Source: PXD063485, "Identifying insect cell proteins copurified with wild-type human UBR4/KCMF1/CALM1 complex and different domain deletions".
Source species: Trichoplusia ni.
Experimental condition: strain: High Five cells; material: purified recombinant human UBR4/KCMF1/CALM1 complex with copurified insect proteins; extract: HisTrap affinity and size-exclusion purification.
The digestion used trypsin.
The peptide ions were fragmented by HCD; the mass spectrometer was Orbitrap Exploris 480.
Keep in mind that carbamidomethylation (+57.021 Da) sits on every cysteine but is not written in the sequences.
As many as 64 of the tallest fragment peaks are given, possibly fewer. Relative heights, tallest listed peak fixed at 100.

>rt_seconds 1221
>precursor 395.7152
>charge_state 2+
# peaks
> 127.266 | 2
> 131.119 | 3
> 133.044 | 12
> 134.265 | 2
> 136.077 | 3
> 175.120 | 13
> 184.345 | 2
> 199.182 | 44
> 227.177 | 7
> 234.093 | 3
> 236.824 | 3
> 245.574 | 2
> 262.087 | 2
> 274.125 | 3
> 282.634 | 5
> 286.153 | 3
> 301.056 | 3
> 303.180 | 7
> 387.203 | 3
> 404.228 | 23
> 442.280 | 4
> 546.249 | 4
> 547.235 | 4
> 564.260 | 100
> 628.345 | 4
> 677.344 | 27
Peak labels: 133.04 (imm. C(cam)) | 175.12 (y(1)) | 199.18 (a(2)) | 227.18 (b(2)) | 234.09 (internal-CT-CO) | 262.09 (internal-CT) | 274.13 (internal-LC) | 282.63 (y(5)++) | 286.15 (y(3)-NH3) | 303.18 (y(3)) | 404.23 (y(4)) | 546.25 (y(5)-H2O) | 547.24 (y(5)-NH3) | 564.26 (y(5)) | 677.34 (y(6))
Rank 1: LLCTGAR
Estimated probability: 99%
Alternatives: none close
Theoretical neutral mass: 789.4167 Da
Cleavages seen: 5 of 6